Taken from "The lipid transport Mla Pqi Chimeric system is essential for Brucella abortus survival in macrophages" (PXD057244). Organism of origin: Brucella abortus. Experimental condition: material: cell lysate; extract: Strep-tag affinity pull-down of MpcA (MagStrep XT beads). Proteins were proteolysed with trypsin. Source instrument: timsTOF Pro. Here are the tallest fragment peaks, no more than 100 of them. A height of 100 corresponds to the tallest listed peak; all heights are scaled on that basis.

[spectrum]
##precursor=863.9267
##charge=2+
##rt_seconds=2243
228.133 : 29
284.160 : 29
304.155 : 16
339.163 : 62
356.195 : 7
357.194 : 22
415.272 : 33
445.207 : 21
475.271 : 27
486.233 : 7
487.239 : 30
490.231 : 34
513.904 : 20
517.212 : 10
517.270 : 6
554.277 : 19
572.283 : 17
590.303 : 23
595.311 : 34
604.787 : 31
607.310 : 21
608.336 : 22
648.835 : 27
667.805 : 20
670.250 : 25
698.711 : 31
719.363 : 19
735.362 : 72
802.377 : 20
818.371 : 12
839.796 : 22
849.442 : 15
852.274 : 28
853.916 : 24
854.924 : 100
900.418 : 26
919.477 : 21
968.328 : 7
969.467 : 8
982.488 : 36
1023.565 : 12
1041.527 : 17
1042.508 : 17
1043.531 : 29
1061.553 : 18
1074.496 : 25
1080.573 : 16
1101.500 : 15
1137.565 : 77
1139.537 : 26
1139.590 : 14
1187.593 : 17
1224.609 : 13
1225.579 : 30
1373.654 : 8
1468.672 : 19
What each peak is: 607.31 [y5], 735.36 [y7], 969.47 [y9], 1137.57 [y11], 1224.61 [y12], 356.20 [b3], 590.30 [b5], 339.16 [b3-NH3], 486.23 [b4-NH3], 572.28 [b5-H2O], 854.92 [precursor-H2O^2+]
Peptide matches:
  QQVFSPAAYGASEFPK	90%
Molecular formula: C80H115N19O24; Calculated monoisotopic mass: 1725.8362 Da; Share of listed intensity explained: 29%; Cleavages seen: 6 of 15; Source protein: DUF2291 domain-containing protein (BruAb2_0370, Q578Y3); Location: 51-66; Species: Brucella abortus; Order not shown by the fragments: Q1-V3, P6-A7, A8-Y9, G10-A11, S12-K16